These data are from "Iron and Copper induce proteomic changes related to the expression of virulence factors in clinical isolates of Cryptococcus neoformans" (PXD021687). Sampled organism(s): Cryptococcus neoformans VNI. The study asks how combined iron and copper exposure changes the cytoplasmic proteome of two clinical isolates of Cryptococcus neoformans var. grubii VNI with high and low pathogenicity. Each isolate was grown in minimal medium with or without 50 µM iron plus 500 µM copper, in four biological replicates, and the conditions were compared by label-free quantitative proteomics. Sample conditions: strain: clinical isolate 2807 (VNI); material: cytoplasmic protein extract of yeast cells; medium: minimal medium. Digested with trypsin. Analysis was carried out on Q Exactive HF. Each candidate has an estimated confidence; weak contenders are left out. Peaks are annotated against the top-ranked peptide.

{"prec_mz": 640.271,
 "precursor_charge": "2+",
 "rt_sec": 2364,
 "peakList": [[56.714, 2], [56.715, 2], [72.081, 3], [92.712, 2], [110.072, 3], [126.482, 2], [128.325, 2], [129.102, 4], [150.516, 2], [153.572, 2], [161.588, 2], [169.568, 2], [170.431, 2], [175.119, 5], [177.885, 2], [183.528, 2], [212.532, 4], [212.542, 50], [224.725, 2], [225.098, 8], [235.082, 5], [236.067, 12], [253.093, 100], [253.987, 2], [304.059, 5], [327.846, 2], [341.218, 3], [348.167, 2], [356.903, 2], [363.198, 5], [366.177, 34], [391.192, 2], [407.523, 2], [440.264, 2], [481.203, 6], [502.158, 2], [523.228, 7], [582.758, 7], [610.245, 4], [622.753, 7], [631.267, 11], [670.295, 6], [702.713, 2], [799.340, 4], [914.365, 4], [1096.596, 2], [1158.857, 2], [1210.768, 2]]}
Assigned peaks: 110.072 H immonium, 175.119 y(1), 225.098 a(2), 235.082 b(2)-H2O, 253.093 b(2), 348.167 b(3)-H2O, 363.198 y(3), 366.177 b(3), 481.203 b(4), 523.228 y(4), 582.758 y(9)(2+), 610.245 b(5), 631.267 parent-H2O(2+), 670.295 y(5), 799.340 y(6), 914.365 y(7)
ID: DHLDEFC(+57.02)STR
Probability correct: 0.99
Modified residues: carbamidomethylation on C7
Chemical formula: C52H78N16O20S
Monoisotopic mass: 1278.5299 Da
Explained intensity: 61%
Backbone bonds with an ion: 8 of 9
Measured neutral mass: 1278.527 Da